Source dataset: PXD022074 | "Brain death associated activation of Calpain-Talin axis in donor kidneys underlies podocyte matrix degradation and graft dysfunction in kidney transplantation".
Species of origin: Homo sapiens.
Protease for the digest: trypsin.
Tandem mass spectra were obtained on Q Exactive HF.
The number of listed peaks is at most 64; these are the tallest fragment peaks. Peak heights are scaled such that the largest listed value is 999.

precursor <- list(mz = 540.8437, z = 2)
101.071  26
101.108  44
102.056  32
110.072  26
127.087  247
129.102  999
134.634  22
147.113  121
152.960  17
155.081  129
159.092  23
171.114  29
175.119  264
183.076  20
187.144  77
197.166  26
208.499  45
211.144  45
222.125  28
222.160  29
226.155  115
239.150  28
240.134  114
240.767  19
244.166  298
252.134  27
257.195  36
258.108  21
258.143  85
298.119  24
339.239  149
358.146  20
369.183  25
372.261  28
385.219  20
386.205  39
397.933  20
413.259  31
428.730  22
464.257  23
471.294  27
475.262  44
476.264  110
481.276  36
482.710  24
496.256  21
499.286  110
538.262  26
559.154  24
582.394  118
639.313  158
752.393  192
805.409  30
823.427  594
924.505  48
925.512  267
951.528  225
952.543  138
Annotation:
- 147.113: y1 +K
- 244.166: y2 +P
- 372.261: y3 +K
- 582.394: y5 +PL
- 258.143: b2 +KE
- 386.205: b3 +Q
- 499.286: b4 +I
- 129.102: y1-H2O
- 226.155: y2-H2O
- 240.134: b2-H2O
- 369.183: b3-NH3
- 481.276: b4-H2O
- 101.108: a1
- 471.294: a4
- 101.071: immonium Q
- 102.056: immonium E
Proposed peptide: KEQIPLKPK, confident
Elemental formula: C50H89N13O13; Theoretical neutral mass: 1079.6703 Da; Explained intensity: 40%; Cleavages seen: 6 of 8; Protein match: Translation initiation factor IF-2, mitochondrial (MTIF2, P46199); Location: 498-506; Organism: Homo sapiens; Observed mass: 1079.673 Da